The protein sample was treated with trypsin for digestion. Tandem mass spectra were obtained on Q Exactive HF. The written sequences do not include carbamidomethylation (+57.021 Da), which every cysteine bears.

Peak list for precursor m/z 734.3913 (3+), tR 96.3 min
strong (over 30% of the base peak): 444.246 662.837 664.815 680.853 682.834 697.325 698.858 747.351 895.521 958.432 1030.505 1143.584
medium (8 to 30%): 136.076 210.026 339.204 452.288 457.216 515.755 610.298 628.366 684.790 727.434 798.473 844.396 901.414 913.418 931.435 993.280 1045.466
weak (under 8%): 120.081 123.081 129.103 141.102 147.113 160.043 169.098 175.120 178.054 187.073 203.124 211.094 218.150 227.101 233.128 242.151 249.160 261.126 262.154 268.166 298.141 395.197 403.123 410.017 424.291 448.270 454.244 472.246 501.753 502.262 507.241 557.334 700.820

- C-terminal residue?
  K = lysine.

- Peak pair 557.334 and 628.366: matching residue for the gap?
  With a residue mass of 71.037, alanine (A) matches the gap of 71.032.

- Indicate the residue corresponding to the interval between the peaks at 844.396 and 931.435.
  The peaks are 87.039 apart, matching serine (S) with residue mass 87.032.

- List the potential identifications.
  1) LASRGM(+15.99)DPSVLYPAVAIPEAK (0.99)

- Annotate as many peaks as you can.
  {"y9": 895.521, "b10": 1030.505, "y4": 444.246, "b7": 747.351, "b11": 1143.584, "PAVA internal": 339.204, "y7": 727.434, "y8": 798.473, "b9": 931.435, "b9-H2O": 913.418, "b9-H2O++": 457.216, "b8": 844.396, "PAVAI internal": 452.288, "y6": 628.366, "Imm-Y": 136.076, "b10++": 515.755, "y2": 218.150, "PAV internal": 268.166, "PA internal": 169.098, "y5": 557.334, "b10-NH3++": 507.241, "y9++": 448.270, "PEA internal": 298.141, "y1-H2O": 129.103, "y1": 147.113, "PA-CO internal": 141.102, "AVA internal": 242.151, "YP-CO internal": 233.128, "YP internal": 261.126, "PE internal": 227.101}

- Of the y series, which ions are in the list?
  y1, y2, y4, y5, y6, y7, y8 and y9.

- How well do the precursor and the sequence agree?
  From the calculated m/z, 734.3927, an error of -1.9 ppm follows.